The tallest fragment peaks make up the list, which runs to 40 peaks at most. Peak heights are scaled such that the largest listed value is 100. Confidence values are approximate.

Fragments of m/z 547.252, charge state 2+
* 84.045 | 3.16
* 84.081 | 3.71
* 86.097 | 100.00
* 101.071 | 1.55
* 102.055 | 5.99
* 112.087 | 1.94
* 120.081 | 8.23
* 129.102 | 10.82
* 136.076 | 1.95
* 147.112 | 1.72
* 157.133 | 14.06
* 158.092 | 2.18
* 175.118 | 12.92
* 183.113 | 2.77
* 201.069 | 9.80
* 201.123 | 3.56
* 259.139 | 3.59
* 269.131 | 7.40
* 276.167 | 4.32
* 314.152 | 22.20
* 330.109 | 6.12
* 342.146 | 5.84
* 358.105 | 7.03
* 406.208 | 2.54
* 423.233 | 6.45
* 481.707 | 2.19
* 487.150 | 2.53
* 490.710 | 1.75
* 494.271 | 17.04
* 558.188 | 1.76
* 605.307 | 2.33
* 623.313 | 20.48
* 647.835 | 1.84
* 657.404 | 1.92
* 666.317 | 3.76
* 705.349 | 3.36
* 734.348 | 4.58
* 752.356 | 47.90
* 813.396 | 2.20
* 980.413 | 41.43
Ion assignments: {"175.118": "y1", "276.167": "y2", "423.233": "y3", "494.271": "y4", "623.313": "y5", "752.356": "y6", "980.413": "y7", "490.710": "y7^2", "342.146": "b2", "158.092": "y1-NH3", "259.139": "y2-NH3", "406.208": "y3-NH3", "605.307": "y5-H2O", "734.348": "y6-H2O", "481.707": "y7-H2O^2", "314.152": "a2", "330.109": "int C(+125.05)E-CO", "358.105": "int C(+125.05)E", "487.150": "int C(+125.05)EE", "558.188": "int C(+125.05)EEA", "84.045": "imm. E-H2O", "86.097": "imm. L/I", "102.055": "imm. E", "112.087": "imm. R-NH3", "120.081": "imm. F"}
Interpretation: IC(+125.05)EEAFTR, 0.99
PTMs: N-ethylmaleimide on C2 | Calculated monoisotopic mass: 1092.4910 Da | Explained intensity: 83% | Backbone bonds with an ion: 7 of 7 | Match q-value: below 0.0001 | Measured neutral mass: 1092.489 Da

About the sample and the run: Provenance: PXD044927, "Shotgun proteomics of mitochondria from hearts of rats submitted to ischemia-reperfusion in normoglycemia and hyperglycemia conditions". Organism of origin: Rattus norvegicus. Experimental condition: material: cardiac mitochondria; treatment: ex vivo ischemia-reperfusion; medium: hyperglycemic Krebs-Henseleit buffer. The enzyme used for digestion was trypsin. Instrument = Q Exactive HF.